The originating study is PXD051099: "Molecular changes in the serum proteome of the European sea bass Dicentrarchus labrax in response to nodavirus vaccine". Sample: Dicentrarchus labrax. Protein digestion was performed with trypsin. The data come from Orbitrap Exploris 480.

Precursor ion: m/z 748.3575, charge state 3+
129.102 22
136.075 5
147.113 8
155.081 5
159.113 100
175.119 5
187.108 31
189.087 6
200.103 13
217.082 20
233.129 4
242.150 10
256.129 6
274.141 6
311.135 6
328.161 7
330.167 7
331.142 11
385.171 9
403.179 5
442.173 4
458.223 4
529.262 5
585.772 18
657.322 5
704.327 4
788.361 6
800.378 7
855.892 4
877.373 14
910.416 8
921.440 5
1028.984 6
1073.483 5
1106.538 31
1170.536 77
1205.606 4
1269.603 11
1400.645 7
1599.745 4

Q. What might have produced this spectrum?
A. SVSELQAQMVPYTEEM(+15.99)KEK - 0.99

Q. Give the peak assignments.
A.
| m/z | ion |
|---|---|
| 129.10 | y1-H2O |
| 136.08 | immonium Y |
| 147.11 | y1 |
| 159.11 | a2 |
| 187.11 | b2 |
| 189.09 | internal-SE-CO |
| 200.10 | internal-QA |
| 217.08 | internal-SE |
| 242.15 | internal-LQ |
| 256.13 | b3-H2O |
| 274.14 | b3 |
| 328.16 | internal-QAQ |
| 330.17 | internal-SEL |
| 331.14 | internal-AQM |
| 385.17 | b4-H2O |
| 403.18 | b4 |
| 458.22 | internal-SELQ |
| 585.77 | y9++ |
| 800.38 | y13++ |
| 855.89 | y14-NH3++ |
| 910.42 | y7 |
| 1028.98 | y17++ |
| 1073.48 | y8 |
| 1106.54 | y9-CH4SO |
| 1170.54 | y9 |
| 1205.61 | y10-CH4SO |
| 1269.60 | y10 |
| 1400.65 | y11 |
| 1599.75 | y13 |

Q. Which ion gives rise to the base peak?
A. The peak at m/z 159.113 belongs to a2, i.e. the first 2 residues (SV), charge 1+, minus CO.